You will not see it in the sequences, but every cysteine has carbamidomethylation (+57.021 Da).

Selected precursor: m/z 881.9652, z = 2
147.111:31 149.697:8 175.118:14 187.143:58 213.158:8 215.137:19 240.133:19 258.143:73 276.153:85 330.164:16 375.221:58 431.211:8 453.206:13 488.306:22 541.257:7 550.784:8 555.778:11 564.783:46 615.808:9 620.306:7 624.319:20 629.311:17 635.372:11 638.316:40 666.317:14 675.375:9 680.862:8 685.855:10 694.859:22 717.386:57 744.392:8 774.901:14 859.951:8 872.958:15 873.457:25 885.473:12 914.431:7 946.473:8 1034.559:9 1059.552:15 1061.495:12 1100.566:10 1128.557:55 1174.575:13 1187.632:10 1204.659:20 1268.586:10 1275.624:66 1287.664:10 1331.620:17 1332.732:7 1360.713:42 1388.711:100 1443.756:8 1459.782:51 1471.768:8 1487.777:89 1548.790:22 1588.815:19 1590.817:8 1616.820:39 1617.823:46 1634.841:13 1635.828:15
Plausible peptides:
* TLDTQGLRNEFLVEK (prob. 0.99)
Modified residues: none
Formula: C77H127N21O26
Precursor mass error: -5.8 ppm
Share of listed intensity explained: 81%
Bond coverage: 11 of 14
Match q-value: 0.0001
Order not fixed by the main ion series: T1-L2, G6-L7, N9-E10
What each peak is:
147.111 31 y1
149.697 8 unassigned
175.118 14 unassigned
187.143 58 a2
213.158 8 int(LV)
215.137 19 b2
240.133 19 unassigned
258.143 73 y2-H2O
276.153 85 y2
330.164 16 b3
375.221 58 y3
431.211 8 b4
453.206 13 unassigned
488.306 22 y4
541.257 7 b5-H2O
550.784 8 unassigned
555.778 11 b10-H2O++
564.783 46 b10++
615.808 9 unassigned
620.306 7 unassigned
624.319 20 unassigned
629.311 17 b11-H2O++
635.372 11 y5
638.316 40 b11++
666.317 14 unassigned
675.375 9 unassigned
680.862 8 unassigned
685.855 10 b12-H2O++
694.859 22 b12++
717.386 57 y12++
744.392 8 b13++
774.901 14 y13++
859.951 8 unassigned
872.958 15 precursor-H2O++
873.457 25 precursor-NH3++
885.473 12 b8
914.431 7 unassigned
946.473 8 unassigned
1034.559 9 y8
1059.552 15 unassigned
1061.495 12 unassigned
1100.566 10 a10
1128.557 55 b10
1174.575 13 unassigned
1187.632 10 y10-NH3
1204.659 20 y10
1268.586 10 unassigned
1275.624 66 b11
1287.664 10 unassigned
1331.620 17 unassigned
1332.732 7 unassigned
1360.713 42 a12
1388.711 100 b12
1443.756 8 unassigned
1459.782 51 a13
1471.768 8 unassigned
1487.777 89 b13
1548.790 22 y13
1588.815 19 a14
1590.817 8 unassigned
1616.820 39 b14
1617.823 46 b14 M+1
1634.841 13 unassigned
1635.828 15 unassigned

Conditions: Protease used: trypsin. How were the spectra acquired? On Orbitrap Fusion Lumos, using HCD.